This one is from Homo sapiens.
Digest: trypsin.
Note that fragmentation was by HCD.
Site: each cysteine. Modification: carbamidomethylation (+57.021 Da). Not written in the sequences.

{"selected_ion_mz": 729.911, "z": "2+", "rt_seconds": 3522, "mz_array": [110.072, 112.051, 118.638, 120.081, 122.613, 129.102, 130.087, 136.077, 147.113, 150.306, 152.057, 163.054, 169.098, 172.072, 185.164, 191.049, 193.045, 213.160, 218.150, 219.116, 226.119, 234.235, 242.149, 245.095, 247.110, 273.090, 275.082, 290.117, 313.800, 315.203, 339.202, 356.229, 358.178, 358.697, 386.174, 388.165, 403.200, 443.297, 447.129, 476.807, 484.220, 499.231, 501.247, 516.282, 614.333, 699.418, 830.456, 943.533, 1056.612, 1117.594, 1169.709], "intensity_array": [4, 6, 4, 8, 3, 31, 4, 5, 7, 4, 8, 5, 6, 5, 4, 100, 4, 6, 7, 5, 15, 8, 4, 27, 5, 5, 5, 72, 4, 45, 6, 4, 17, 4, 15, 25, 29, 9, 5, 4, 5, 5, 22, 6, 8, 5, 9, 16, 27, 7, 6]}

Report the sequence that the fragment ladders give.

The precursor, m/z 729.911 with charge state 2+, has neutral mass 1457.807 Da.

The y series goes from the C-terminus, and its starting value is water plus a proton (19.018):
y1 147.113: +128.095 = K
y2 218.150: +71.037 = A
y3 315.203: +97.053 = P
y4 443.297: +128.094 = K
y(n) 830.456: +387.159 = unidentified residues
y(n) 943.533: +113.077 = L/I
y(n) 1169.709: +226.176 = possibly L/I + L/I
MH+ minus the last y ion: 289.11 = unidentified residues

b-ion ladder, read starting at the N-terminus, from a single proton (1.007):
b1 191.049: +190.042 = M(+15.99) with the terminal +43.01
b2 290.117: +99.068 = V
b3 403.200: +113.083 = L/I
b4 516.282: +113.082 = L/I

These steps get as far as (carb)-M(ox)VLLL[gap 387.159]KPAK, leaving the gaps open. Mass does not tell L from I, so L stands for either.

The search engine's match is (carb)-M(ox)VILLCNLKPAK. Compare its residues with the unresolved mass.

Gap 387.159 -> C(cam)NL (387.158)
Whole peptide: calculated 1457.810 Da, measured 1457.807.

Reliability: high
Peak annotations:
- y1-H2O, 129.102
- y1-NH3, 130.087
- y1, 147.113
- a1, 163.054
- internal PA, 169.098
- internal VI-CO, 185.164
- b1, 191.049
- internal VI, 213.160
- y2, 218.150
- b2-CH4SO, 226.119
- internal CN, 275.082
- b2, 290.117
- y3, 315.203
- b3-CH4SO, 339.202
- internal NLK, 356.229
- internal LCN, 388.165
- b3, 403.200
- y4, 443.297
- internal LLCN, 501.247
- b4, 516.282
- y7, 830.456
- y8, 943.533
- y10, 1169.709